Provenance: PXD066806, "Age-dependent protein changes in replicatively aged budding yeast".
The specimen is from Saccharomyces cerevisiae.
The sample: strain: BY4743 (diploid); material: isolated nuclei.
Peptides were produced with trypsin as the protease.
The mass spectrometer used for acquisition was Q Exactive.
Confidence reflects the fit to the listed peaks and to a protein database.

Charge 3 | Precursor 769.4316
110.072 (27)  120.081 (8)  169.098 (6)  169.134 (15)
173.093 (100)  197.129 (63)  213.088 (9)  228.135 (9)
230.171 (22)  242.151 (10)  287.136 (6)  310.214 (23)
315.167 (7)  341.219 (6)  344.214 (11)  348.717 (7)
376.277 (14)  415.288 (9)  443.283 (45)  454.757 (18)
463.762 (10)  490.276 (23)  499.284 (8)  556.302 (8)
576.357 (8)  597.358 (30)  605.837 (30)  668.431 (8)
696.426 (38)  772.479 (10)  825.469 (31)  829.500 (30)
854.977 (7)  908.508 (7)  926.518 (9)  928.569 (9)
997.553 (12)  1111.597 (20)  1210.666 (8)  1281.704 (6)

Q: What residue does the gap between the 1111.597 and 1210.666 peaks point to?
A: Measured gap 99.069 versus residue mass 99.068: a match to valine (V).

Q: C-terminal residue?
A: G, glycine.

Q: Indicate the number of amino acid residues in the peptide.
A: Its length is 21 residues.

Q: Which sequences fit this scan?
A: [TMT6plex]-NVPGVETANVASLNLLQLAPG - firm

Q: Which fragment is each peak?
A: 173.093 is y2; 197.129 is internal VP; 443.283 is b2; 696.426 is b5; 825.469 is b6; 597.358 is b4; 230.171 is cleaved tag; 1111.597 is b9; 169.134 is internal VP-CO; 997.553 is b8; 344.214 is b1; 242.151 is internal LQ; 228.135 is internal LN; 415.288 is a2; 926.518 is b7; 1210.666 is b10; 668.431 is a5; 908.508 is b7-H2O; 315.167 is internal SLN; 1281.704 is b11; 341.219 is internal LNL; 287.136 is internal TAN; 169.098 is internal AP

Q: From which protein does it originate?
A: Large ribosomal subunit protein uL4A (RPL4A, P10664), residues 221 to 241 (shared; other genes: 1).